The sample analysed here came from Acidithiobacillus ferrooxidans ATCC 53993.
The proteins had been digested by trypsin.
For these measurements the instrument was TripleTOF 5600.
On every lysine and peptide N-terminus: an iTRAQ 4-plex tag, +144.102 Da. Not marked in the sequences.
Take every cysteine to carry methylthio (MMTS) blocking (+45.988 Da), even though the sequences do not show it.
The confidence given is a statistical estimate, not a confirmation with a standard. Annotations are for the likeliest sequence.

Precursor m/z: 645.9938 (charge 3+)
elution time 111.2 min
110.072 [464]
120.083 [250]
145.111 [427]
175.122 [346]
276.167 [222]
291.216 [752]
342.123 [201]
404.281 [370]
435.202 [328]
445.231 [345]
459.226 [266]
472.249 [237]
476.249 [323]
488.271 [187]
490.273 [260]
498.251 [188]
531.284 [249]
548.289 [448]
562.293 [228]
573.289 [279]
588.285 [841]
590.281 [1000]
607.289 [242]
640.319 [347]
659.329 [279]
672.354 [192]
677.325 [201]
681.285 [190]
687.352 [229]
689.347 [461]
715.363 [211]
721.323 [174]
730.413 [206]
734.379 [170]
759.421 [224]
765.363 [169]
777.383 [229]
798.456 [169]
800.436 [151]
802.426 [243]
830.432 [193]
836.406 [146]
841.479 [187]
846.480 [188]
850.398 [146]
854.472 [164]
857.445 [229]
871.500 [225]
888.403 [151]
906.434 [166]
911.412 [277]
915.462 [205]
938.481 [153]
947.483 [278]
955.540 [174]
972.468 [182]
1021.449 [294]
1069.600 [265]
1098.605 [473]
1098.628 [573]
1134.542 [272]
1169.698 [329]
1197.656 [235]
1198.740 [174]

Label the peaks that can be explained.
{"b4": 590.28, "b5": 689.35, "y4": 548.29, "p-NH3+++": 640.32, "y1": 175.12, "y3": 435.20, "b3": 476.25, "y8": 1021.45, "y5-NH3": 659.33, "y9": 1134.54, "y6": 777.38, "a4": 562.29, "y7": 906.43}

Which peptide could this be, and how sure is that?
TTENVLLDETQLMER
How sure: near certain